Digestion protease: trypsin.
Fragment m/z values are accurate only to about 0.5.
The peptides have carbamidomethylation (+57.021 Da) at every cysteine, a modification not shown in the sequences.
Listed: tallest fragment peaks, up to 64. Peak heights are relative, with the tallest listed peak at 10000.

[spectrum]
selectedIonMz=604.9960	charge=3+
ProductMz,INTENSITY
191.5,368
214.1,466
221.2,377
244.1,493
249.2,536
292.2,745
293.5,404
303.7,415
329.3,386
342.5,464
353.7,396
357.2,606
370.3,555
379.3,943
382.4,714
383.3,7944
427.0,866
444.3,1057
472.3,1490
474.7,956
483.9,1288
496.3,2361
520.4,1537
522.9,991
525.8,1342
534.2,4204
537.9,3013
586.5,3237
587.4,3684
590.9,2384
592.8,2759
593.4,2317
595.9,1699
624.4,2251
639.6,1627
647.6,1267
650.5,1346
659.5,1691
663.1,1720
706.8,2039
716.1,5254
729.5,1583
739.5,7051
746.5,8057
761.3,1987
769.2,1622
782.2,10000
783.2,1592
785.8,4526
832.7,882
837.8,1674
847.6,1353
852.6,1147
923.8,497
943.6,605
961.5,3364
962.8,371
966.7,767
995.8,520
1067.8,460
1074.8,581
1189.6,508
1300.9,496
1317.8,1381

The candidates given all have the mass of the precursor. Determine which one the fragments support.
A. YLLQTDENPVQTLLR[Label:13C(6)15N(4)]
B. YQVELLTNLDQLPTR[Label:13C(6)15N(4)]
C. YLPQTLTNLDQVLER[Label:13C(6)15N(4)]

Pick B, YQVELLTNLDQLPTR[Label:13C(6)15N(4)].

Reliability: 99%
Assigned peaks: y3 (383.3), y4 (496.3), y5 (624.4), y6 (739.5), y6++ (370.3), y7 (852.6), y7++ (427.0), y8 (966.7), y8++ (483.9), y9 (1067.8), y9++ (534.2), y10++ (590.9), y11++ (647.6), b2 (292.2), b4 (520.4), b6 (746.5), b7 (847.6), b8 (961.5), b9 (1074.8), b9++ (537.9), b10 (1189.6), b11 (1317.8), b11++ (659.5), b12++ (716.1), b6-NH3 (729.5), b8-H2O (943.6), b8-H2O++ (472.3), b10-H2O++ (586.5), b11-H2O++ (650.5), b12-H2O++ (706.8)